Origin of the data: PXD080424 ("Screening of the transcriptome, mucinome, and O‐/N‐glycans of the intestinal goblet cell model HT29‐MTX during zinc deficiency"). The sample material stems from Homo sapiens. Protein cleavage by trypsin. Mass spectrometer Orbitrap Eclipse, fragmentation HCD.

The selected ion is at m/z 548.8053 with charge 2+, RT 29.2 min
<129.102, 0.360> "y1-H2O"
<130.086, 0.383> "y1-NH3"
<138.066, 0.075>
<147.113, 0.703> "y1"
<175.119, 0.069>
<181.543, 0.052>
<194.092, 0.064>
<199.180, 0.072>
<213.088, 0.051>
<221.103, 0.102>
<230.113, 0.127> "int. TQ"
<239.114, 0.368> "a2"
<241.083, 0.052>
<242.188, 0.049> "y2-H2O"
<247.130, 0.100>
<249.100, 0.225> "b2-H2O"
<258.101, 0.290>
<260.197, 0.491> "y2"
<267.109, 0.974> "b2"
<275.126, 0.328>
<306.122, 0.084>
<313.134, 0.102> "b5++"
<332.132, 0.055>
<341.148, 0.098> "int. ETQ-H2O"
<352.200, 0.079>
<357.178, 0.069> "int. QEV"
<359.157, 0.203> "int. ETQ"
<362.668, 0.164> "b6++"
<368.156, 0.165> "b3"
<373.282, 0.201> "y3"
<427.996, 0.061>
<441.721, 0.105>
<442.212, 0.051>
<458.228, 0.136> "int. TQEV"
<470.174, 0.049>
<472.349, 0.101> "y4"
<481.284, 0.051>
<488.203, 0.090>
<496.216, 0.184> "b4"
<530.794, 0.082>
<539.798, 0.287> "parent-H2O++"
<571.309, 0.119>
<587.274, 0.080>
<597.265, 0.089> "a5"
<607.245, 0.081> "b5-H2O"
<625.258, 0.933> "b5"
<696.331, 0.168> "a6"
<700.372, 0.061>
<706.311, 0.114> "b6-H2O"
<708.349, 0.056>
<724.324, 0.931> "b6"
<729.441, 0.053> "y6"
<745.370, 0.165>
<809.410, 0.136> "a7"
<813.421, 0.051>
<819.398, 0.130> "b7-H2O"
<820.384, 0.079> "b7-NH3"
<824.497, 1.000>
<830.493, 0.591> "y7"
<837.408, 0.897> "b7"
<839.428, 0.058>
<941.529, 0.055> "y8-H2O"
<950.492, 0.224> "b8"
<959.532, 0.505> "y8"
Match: HETQEVLIK
ID confidence: confident, 99%
Formula: C48H81N13O16 | Monoisotopic mass: 1095.5924 Da | Explained intensity: 74% | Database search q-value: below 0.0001 | Precursor neutral mass: 1095.596 Da | Residues whose order the peaks leave open: none